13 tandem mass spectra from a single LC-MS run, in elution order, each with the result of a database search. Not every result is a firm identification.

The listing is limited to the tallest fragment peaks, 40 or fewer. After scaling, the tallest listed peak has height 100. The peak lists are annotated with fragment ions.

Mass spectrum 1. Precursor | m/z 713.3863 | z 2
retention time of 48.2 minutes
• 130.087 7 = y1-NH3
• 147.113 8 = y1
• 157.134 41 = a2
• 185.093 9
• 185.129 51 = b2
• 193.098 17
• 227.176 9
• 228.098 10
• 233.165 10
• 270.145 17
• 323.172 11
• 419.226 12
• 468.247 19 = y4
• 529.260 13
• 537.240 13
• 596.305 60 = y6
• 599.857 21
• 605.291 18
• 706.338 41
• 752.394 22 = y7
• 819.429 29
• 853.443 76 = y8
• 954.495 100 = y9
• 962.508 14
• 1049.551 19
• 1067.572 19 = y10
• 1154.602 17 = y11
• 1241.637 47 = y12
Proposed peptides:
1) LASSLTTK[+27.9949]GASSFK, 0.90

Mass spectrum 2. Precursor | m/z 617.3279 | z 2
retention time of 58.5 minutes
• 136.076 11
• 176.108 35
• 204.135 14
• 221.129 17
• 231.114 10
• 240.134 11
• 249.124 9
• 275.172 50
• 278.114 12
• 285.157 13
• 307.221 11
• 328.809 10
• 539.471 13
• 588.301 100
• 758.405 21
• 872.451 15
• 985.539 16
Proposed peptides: unidentified

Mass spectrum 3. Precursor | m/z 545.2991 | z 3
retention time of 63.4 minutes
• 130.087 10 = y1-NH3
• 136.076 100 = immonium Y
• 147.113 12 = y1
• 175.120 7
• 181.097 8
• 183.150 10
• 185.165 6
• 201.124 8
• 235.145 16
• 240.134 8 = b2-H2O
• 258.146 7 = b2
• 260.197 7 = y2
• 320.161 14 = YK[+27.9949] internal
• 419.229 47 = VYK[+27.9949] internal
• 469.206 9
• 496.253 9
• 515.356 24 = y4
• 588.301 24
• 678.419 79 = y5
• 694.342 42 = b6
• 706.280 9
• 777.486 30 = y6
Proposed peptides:
1) KESYSVYVYK[+27.9949]VLK, 0.90

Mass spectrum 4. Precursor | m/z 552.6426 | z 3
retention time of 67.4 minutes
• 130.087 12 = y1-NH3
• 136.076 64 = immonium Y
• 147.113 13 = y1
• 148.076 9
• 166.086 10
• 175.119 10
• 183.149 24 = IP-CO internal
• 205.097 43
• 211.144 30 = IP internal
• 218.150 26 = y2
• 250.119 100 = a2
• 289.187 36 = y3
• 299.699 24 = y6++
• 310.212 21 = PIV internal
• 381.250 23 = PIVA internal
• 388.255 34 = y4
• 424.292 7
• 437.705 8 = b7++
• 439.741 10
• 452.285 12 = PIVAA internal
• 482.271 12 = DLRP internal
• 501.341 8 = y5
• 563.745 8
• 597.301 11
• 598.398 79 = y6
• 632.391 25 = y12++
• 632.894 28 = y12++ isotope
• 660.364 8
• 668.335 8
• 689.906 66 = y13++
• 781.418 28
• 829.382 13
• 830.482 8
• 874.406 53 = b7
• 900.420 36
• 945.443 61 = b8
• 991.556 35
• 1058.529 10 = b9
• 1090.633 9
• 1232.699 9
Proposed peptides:
1) [+57.0215]-GYDLRPDAIPIVAAK, 0.65
2) anything else, 0.35

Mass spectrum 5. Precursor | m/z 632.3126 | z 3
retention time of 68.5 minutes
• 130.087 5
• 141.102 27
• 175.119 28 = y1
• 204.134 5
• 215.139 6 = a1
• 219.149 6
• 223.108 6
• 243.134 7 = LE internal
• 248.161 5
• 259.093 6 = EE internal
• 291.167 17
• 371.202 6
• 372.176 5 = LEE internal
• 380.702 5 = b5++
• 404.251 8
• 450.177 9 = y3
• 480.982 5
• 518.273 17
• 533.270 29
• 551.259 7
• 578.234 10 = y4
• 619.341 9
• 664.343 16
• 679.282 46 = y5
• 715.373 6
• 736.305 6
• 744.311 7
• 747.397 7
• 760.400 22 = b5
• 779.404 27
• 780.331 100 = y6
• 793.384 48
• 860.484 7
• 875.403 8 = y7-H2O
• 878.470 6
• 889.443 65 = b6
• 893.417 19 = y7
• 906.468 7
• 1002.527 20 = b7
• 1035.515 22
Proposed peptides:
1) K[+114.0317]QFLEELLTTQC[+57.0215]DR, 0.85
2) anything else, 0.15

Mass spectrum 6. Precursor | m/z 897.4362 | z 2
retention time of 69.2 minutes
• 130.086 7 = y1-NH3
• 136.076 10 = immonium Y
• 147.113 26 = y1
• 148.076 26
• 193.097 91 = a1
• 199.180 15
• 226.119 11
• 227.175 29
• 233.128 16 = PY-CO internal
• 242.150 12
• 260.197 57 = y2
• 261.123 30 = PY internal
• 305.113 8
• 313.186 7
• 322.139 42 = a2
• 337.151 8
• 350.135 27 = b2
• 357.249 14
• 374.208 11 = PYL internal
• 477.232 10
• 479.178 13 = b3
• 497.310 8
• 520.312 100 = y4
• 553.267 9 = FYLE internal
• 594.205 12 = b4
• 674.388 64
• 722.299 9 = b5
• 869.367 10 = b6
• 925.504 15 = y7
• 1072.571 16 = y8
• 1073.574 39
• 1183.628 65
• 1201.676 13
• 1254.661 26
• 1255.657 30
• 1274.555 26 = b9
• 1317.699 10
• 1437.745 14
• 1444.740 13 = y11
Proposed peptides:
1) [+57.0215]-YEEDKFYLEPYLK, 0.70
2) anything else, 0.30

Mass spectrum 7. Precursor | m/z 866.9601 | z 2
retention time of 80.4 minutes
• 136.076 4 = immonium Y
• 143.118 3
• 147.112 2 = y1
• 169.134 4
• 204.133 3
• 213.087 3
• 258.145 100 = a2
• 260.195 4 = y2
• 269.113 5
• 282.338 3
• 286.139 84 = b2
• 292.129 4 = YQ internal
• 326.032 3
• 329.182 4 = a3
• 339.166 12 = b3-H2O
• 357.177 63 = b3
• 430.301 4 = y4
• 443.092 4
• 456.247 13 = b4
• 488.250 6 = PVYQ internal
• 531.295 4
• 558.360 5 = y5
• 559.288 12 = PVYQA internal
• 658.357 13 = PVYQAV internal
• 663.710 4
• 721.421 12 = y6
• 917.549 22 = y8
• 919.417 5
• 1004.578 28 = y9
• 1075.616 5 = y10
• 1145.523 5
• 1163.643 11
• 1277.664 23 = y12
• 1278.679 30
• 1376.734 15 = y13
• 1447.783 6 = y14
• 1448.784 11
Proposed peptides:
1) [+57.0215]-DLAVDSASPVYQAVIK, 0.65
2) D[+57.0215]LAVDSASPVYQAVIK, 0.05
3) anything else, 0.30

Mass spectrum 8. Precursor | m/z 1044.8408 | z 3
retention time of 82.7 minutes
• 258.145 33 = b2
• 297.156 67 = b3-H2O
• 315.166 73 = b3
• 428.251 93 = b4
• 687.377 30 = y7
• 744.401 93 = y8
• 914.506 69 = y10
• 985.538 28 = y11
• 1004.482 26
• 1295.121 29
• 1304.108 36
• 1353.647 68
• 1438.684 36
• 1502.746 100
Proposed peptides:
1) [+57.0215]-VTGLVEGNEYEFHVMAENAAGIGPASGISR, 0.40
2) anything else, 0.60

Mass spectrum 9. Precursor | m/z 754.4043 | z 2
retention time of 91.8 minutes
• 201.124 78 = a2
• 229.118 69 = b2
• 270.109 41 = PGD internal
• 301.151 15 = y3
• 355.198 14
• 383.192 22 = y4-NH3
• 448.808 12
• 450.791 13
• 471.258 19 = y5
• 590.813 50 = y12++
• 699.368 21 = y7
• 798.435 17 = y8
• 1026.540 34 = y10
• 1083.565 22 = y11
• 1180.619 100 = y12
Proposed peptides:
1) DIVPGDIVEVAVGD[-18.0106]K, 0.85
2) anything else, 0.15

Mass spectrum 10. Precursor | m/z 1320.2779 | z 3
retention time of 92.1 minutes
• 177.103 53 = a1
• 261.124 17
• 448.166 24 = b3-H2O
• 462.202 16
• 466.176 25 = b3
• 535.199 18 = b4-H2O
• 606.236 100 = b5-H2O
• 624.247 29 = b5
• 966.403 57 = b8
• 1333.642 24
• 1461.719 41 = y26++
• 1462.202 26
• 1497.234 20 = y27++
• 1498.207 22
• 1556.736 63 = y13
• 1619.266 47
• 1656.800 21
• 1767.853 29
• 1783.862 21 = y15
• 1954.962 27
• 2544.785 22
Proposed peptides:
1) [+57.0215]-FTC[+57.0215]SAVNEAGTVSTSC[+57.0215]YLAVQVSEEFDKETTLTEK, 0.40
2) anything else, 0.60

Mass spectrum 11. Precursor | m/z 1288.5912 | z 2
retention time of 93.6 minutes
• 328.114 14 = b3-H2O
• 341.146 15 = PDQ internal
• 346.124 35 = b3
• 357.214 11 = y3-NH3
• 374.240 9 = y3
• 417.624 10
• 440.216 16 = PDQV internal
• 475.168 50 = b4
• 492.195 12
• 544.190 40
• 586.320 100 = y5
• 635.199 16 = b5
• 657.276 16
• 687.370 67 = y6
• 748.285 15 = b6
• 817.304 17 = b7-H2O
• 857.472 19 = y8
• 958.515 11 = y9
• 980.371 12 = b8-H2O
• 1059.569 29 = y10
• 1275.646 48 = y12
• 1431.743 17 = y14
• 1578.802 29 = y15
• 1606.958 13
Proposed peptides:
1) [+27.9949]-STEEC[+57.0215]LSYFGVSETTGLTPDQVK, 0.90

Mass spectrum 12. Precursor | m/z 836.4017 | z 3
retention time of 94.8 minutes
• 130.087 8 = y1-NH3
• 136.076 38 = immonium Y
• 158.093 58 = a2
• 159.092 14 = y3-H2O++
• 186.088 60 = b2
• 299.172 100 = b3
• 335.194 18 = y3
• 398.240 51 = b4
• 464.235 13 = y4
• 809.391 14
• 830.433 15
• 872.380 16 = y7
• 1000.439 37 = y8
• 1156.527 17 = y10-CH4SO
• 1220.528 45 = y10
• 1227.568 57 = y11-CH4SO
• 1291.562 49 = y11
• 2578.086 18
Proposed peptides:
1) [+57.0215]-GALVLGYEGWLAGYQM[+15.9949]NFETSK, 0.40
2) anything else, 0.60

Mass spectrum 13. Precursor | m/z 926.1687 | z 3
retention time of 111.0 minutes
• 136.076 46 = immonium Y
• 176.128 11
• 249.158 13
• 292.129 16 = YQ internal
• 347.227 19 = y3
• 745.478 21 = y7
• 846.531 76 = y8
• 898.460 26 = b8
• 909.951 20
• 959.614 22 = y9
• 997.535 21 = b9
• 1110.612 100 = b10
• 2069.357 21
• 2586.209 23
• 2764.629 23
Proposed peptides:
1) [+57.0215]-VKLDQAGEVLYQAC[+57.0215]NAITTAILTVK, 0.30
2) anything else, 0.70

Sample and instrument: Sample from Mus musculus. Sample conditions: material: soleus muscle fiber sarcoplasm, laser-microdissected; extract: tryptic digest. Protease: trypsin. Measured on Q Exactive.